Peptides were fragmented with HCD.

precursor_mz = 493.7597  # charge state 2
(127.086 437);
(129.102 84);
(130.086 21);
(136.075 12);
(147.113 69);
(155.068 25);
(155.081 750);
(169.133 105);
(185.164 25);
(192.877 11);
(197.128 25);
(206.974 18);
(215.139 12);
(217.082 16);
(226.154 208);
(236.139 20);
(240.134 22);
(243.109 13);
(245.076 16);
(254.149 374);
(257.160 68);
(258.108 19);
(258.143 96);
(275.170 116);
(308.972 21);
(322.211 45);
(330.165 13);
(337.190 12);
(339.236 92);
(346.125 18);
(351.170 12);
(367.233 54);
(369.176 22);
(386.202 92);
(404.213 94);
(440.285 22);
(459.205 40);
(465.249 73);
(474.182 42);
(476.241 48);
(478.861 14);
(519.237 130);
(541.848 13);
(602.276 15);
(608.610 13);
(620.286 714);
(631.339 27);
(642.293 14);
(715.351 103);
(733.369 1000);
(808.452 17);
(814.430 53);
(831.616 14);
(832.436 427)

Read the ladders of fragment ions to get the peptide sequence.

The precursor ion (m/z 493.7597, charge 2+) has a neutral mass of 985.505 Da.

y ladder, read from the C-terminal end, beginning with water plus a proton (19.018):
y1 147.113: +128.095 = K
y2 275.170: +128.057 = Q
y3 404.213: +129.043 = E
y4 519.237: +115.024 = D
y5 620.286: +101.049 = T
y6 733.369: +113.083 = L/I
y7 832.436: +99.067 = V
MH+ minus the last y ion: 154.08 = a gap, perhaps G + P

b series from the N-terminal end, starting value H+ (1.007):
b2 155.081: +154.074 = a gap, perhaps G + P
b3 254.149: +99.068 = V
b4 367.233: +113.084 = L/I

Sequence with mass gaps: <gap 154.074>VLTDEQK. I and L are not distinguished.

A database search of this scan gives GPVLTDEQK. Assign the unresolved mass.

Gap 154.074 -> GP (154.074)
Calculated mass 985.508 Da; observed 985.505 Da.

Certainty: high
Peaks accounted for: a_2 (127.09) | y_1-H2O (129.10) | y_1-NH3 (130.09) | y_1 (147.11) | b_2 (155.08) | internal-PV-CO (169.13) | internal-PV (197.13) | internal-LT (215.14) | internal-TD (217.08) | a_3 (226.15) | b_3-H2O (236.14) | internal-DE (245.08) | b_3 (254.15) | y_2-H2O (257.16) | internal-EQ (258.11) | y_2-NH3 (258.14) | y_2 (275.17) | internal-LTD (330.17) | a_4 (339.24) | internal-TDE (346.13) | b_4 (367.23) | y_3-H2O (386.20) | y_3 (404.21) | internal-LTDE (459.21) | y_8 2+ (465.25) | internal-TDEQ (474.18) | y_4 (519.24) | y_5-H2O (602.28) | y_5 (620.29) | y_6 (733.37) | y_7-H2O (814.43) | y_7 (832.44)